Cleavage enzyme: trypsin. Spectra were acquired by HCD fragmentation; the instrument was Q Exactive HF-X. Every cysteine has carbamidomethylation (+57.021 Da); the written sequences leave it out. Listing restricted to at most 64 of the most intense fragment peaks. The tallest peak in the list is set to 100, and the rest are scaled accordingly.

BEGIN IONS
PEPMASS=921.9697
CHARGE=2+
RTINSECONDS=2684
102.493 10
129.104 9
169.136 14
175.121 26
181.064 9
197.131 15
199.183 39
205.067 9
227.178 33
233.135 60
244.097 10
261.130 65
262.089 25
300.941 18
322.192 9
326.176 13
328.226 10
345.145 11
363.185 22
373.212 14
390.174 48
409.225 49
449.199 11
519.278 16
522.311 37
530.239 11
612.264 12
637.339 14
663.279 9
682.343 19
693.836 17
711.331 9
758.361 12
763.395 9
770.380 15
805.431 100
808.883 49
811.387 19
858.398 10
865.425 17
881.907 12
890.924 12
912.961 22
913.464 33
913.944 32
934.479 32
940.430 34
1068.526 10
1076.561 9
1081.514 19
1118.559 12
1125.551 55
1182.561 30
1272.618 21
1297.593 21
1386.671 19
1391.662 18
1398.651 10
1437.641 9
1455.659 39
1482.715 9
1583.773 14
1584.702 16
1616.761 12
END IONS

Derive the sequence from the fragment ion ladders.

The precursor has m/z 921.9697 and charge 2+, which gives a neutral mass of 1841.925 Da.

In the y series, reading runs from the C-terminus and begins at water plus a proton (19.018):
y1 175.121: +156.103 = R
y3 363.185: +188.064 = possibly G + M, or S + T (order not shown)
y 519.278: +156.093 = possibly R, or G + V (order not shown)
y 682.343: +163.065 = Y
y 811.387: +129.044 = E
y 940.430: +129.043 = E
y 1068.526: +128.096 = K
y 1125.551: +57.025 = G
y 1272.618: +147.067 = F
y 1386.671: +114.053 = N
y 1616.761: +230.090 = possibly E + T, or M + V (order not shown)
From the end of the y ladder to the whole peptide (MH+): 226.17 = a mass that would fit L/I + L/I

The b ladder begins at 1.007 (a proton) and is read from the N-terminus:
b2 227.178: +226.171 = a mass that would fit L/I + L/I
b3 328.226: +101.048 = T

Joining the ladders at b 328.226 and y 1386.671: 129.04 = E

So far the sequence reads [gap 226.171]TENFGKEEY[gap 156.093][gap 188.064]R, with masses in place of the unread parts.

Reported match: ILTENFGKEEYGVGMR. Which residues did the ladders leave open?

IL weighs 226.168, for the gap of 226.171.
GV weighs 156.090, for the gap of 156.093.
GM weighs 188.062, for the gap of 188.064.
The peptide's calculated mass is 1841.898 Da.

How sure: 0.99
Assignments:
y1: 175.121
a2: 199.183
b2: 227.178
b3: 328.226
internal TEN: 345.145
y3: 363.185
y5: 519.278
y6: 682.343
y12++: 693.836
y13++: 758.361
y14++: 808.883
y7: 811.387
y15++: 865.425
prec-H2O++: 912.961
prec-H2O++ iso1: 913.464
y8: 940.430
y9: 1068.526
y10: 1125.551
y11: 1272.618
y12: 1386.671
y14: 1616.761